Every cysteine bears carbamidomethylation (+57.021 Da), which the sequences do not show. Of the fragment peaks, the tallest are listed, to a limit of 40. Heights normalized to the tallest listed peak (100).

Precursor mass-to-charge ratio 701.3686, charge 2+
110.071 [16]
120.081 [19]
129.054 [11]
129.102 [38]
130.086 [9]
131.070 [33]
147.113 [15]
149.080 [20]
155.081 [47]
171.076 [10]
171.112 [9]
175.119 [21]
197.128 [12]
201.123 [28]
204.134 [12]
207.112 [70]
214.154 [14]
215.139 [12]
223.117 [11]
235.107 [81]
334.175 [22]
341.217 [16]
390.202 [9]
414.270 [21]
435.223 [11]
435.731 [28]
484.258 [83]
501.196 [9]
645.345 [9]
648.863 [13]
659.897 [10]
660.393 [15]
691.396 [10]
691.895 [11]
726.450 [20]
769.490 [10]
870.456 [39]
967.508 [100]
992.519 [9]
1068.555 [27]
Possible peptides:
1. SFVTPPQSHFVR (99%)
Monoisotopic mass: 1400.7201 Da
Mass error: +1.8 ppm
Intensity explained: 58%
Backbone bonds with an ion: 6 of 11
Protein match: RecQ-like DNA helicase BLM (BLM, P54132)
Protein positions: 168-179
Peak annotations:
y1 175.119
y5 645.345
y7 870.456
y7^2 435.731
y8 967.508
y8^2 484.258
y9 1068.555
b2 235.107
b3 334.175
b4 435.223
a2 207.112
internal VT 201.123
immonium H 110.071
immonium F 120.081

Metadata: The sample material stems from Homo sapiens. MS/MS fragmentation: HCD.